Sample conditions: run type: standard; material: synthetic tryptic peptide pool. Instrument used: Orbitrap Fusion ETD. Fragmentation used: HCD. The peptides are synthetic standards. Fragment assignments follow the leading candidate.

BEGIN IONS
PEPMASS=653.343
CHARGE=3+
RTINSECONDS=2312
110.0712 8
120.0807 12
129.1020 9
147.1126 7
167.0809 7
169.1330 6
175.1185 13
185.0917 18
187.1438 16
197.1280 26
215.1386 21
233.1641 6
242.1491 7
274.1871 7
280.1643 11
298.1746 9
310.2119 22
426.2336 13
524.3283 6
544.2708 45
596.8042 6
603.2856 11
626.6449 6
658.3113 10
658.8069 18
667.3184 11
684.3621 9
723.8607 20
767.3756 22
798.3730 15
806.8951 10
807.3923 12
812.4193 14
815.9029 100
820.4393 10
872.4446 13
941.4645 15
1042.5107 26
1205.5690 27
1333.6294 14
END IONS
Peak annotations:
m/z 110.07: imm H
m/z 167.08: int PS-H2O
m/z 175.12: y1
m/z 185.09: int PS
m/z 187.14: a2
m/z 197.13: b2-H2O
m/z 215.14: b2
m/z 242.15: int IQ
m/z 274.19: y2
m/z 280.16: int IPS-H2O
m/z 298.17: int IPS
m/z 310.21: b3-H2O
m/z 426.23: int PSIQ
m/z 524.33: y4
m/z 544.27: y13+++
m/z 603.29: y9++
m/z 658.31: y10-H2O++
m/z 658.81: y10-NH3++
m/z 667.32: y10++
m/z 684.36: y5
m/z 723.86: y11++
m/z 767.38: y12++
m/z 806.90: y13-H2O++
m/z 807.39: y13-NH3++
m/z 812.42: y6
m/z 815.90: y13++
m/z 872.44: y14++
m/z 941.46: y7
m/z 1042.51: y8
m/z 1205.57: y9
m/z 1333.63: y10
Possible peptides:
#1 LTIPSIQYTEQC(+57.02)HLVR [99%]
Elemental formula: C86H140N24O26S | Calculated mass: 1957.0091 Da | Share of listed intensity explained: 88% | Bond coverage: 13 of 15 | Residues the ladder does not order: L1-T2, H13-L14